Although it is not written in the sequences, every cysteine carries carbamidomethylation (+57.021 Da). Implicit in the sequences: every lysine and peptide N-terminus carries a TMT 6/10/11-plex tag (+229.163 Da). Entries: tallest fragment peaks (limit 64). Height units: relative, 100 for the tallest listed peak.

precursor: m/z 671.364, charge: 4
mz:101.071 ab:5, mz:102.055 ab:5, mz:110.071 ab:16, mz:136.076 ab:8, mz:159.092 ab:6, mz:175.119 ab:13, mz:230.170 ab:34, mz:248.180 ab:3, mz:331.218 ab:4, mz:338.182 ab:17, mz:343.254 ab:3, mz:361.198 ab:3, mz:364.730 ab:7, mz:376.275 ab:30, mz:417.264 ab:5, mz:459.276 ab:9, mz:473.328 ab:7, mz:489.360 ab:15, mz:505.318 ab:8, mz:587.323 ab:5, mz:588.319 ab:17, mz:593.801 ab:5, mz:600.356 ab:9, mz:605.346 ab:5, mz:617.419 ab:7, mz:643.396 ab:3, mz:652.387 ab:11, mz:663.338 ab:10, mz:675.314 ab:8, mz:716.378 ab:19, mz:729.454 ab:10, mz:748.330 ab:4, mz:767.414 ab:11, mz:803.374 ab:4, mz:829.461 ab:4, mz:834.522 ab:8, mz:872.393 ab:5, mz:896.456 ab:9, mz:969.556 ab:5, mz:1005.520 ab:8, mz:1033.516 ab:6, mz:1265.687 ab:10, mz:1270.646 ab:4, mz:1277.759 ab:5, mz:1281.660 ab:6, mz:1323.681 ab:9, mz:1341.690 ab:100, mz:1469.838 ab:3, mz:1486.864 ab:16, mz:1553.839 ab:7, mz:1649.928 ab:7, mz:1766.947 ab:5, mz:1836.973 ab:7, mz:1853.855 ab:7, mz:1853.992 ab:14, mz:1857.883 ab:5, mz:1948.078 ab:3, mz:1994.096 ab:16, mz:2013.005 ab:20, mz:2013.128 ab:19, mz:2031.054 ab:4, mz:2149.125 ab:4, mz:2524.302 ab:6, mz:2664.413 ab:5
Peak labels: 376.275: y1, 505.318: y2, 652.387: y3, 767.414: y4, 896.456: y5, 1033.516: y6, 1553.839: y8, 1766.947: y10, 1853.992: y11, 331.218: b1, 459.276: b2, 588.319: b3, 716.378: b4, 829.461: b5, 1486.864: b9, 1649.928: b10, 2031.054: b13, 1469.838: b9-NH3, 101.071: Imm-Q, 102.055: Imm-E, 110.071: Imm-H, 136.076: Imm-Y, 230.170: intact tag
Peptide call: TQEQISNVKYHEDFEK
Confidence: 0.99
Calculated monoisotopic mass: 2681.4269 Da
Share of listed intensity explained: 38%
Backbone bonds with an ion: 14 of 15
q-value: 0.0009
Protein: Isoform 2 of Nebulette (NEBL, O76041-2)
Position in protein: 113-128
Organism: Homo sapiens
Order taken from the database: N7-V8

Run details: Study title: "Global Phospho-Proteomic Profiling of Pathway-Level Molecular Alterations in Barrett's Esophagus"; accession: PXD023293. Biological source: Homo sapiens. The sample: material: esophageal biopsy; multiplexed: Barrett's esophagus, paired adjacent normal and non-Barrett's control biopsies. Enzyme used for proteolysis: trypsin. MS/MS acquired on Q Exactive HF-X. Processing: isotope clusters collapsed and converted to charge 1; other peaks left as measured.